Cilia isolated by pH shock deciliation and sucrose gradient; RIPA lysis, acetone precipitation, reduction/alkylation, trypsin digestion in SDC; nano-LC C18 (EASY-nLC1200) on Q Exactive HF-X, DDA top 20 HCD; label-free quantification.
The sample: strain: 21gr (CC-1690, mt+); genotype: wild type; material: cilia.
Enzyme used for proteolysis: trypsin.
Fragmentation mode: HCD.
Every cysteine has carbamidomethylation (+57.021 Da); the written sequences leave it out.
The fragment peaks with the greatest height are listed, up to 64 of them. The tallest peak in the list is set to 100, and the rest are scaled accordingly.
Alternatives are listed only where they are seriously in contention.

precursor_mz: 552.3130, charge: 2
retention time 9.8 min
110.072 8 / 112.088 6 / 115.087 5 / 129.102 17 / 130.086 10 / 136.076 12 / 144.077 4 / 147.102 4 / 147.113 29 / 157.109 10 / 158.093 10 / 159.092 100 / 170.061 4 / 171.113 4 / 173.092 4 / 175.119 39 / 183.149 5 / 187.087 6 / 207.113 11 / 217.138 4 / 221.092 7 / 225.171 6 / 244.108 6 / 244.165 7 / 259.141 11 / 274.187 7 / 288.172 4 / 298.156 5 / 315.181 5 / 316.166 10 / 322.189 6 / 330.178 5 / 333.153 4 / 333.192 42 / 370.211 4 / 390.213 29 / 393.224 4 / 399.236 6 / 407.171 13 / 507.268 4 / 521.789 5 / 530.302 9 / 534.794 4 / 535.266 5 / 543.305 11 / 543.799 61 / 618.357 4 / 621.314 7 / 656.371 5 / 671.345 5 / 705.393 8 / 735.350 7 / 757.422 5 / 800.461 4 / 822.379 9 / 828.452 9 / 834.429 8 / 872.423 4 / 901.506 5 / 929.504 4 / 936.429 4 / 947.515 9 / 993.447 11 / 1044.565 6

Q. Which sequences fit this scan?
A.
#1 RLESGLTATR, 99%

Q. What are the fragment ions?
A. prec-NH3²⁺ (543.799), y1 (175.119), prec-H2O²⁺ (543.305), y2-NH3 (259.141), y1-H2O (157.109), y1-NH3 (158.093), y9 (947.515), b8 (828.452), y8 (834.429), y7 (705.393), imm. R-NH3 (112.088), b3 (399.236), b7 (757.422), b6 (656.371), a9 (901.506), y3-NH3 (330.178), a8 (800.461), b9 (929.504), b7-H2O²⁺ (370.211), y6 (618.357)